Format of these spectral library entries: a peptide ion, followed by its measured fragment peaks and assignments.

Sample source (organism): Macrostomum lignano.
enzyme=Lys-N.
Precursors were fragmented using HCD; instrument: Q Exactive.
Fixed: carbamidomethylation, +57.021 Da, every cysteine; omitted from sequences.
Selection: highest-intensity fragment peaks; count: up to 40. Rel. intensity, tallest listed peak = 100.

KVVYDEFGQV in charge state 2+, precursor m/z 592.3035
101.07 21 imm. Q
102.06 10 imm. E
110.07 9
118.09 29 y1
120.08 100 imm. F
129.07 11
129.10 46
136.08 17 imm. Y
143.12 11
159.09 16
169.06 9
175.12 7
183.11 19
183.15 20
186.09 30 int GQ
205.10 8 int FG
209.24 7
228.13 21 y2-H2O
229.12 47 y2-NH3
240.13 8
245.08 16 int DE
247.14 7
269.11 9
279.10 10 int YD
286.14 26 y3-NH3
309.23 10 b3-H2O
322.19 11
327.24 19 b3
333.16 9 int FGQ
392.15 8 int DEF
408.14 16 int YDE
490.30 8 b4
507.21 8 int VYDE
555.21 7 int YDEF
563.33 7
605.33 14 b5
715.90 9
732.41 7
734.37 32 b6
881.44 12 b7
Conf.: 99%